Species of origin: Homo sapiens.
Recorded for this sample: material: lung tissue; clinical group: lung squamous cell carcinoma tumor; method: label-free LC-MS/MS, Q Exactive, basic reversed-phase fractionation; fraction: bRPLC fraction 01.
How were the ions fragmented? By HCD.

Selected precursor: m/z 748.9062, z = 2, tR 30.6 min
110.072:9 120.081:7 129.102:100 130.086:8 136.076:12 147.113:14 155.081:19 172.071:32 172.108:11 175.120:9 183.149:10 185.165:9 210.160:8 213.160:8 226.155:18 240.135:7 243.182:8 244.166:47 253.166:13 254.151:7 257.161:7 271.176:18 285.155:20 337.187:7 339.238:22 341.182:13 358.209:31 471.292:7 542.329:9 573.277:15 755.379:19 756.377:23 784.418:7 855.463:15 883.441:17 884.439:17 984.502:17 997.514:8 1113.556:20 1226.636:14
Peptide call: [Carbamyl]-KVLEEANQAINPK
Confidence: 0.99
Chemical formula: C64H109N19O22; Calculated monoisotopic mass: 1495.7995 Da; Mass error: -1.1 ppm; Cleavages seen: 10 of 12; Source protein: Probable ATP-dependent RNA helicase DDX17 (DDX17, Q92841); Position in protein: 535-547; Observed mass: 1495.798 Da; Residues the ladder does not order: A6-Q8
Interpreted peaks:
110.072 9 none
120.081 7 none
129.102 100 y1-H2O
130.086 8 y1-NH3
136.076 12 none
147.113 14 y1
155.081 19 none
172.071 32 none
172.108 11 b1
175.120 9 none
183.149 10 none
185.165 9 none
210.160 8 none
213.160 8 none
226.155 18 y2-H2O
240.135 7 none
243.182 8 a2
244.166 47 y2
253.166 13 b2-H2O
254.151 7 b2-NH3
257.161 7 none
271.176 18 b2
285.155 20 none
337.187 7 none
339.238 22 none
341.182 13 y3-NH3
358.209 31 y3
471.292 7 y4
542.329 9 y5
573.277 15 none
755.379 19 none
756.377 23 none
784.418 7 none
855.463 15 y8
883.441 17 none
884.439 17 none
984.502 17 y9
997.514 8 none
1113.556 20 y10
1226.636 14 y11